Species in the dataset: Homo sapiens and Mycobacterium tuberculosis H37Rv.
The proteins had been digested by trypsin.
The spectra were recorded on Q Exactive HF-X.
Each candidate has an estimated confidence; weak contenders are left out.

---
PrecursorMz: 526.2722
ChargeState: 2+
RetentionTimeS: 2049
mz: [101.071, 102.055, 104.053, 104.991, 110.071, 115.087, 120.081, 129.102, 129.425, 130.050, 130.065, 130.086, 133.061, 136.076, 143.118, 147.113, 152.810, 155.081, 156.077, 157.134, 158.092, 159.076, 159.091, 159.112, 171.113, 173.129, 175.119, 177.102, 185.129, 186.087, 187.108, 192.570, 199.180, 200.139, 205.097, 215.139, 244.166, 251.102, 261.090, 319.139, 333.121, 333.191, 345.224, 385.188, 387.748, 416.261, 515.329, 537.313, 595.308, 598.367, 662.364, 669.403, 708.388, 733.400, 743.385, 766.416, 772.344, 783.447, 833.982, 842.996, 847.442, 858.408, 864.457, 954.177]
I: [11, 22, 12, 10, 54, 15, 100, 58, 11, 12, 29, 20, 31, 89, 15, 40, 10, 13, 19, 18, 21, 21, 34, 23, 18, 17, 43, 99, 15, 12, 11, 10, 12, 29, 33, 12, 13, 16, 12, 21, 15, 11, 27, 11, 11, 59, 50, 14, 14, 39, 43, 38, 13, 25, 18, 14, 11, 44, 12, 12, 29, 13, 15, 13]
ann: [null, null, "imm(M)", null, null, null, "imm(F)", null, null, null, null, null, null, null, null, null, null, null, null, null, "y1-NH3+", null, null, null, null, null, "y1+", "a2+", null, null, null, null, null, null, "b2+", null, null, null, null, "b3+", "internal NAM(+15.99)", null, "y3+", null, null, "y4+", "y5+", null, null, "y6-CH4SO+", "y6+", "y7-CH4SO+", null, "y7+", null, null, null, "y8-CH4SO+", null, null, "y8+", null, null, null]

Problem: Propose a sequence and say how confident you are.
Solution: GFNAM(+15.99)VAGLR
ID confidence: very high, 99%
Other candidates: none close

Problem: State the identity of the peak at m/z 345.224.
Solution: Identity of m/z 345.224: y3+ - the last 3 residues (GLR), charge 1+.

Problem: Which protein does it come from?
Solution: Uncharacterized protein Rv1318c (Rv1318c, P9WQ33, Mycobacterium tuberculosis), residues 316 to 325.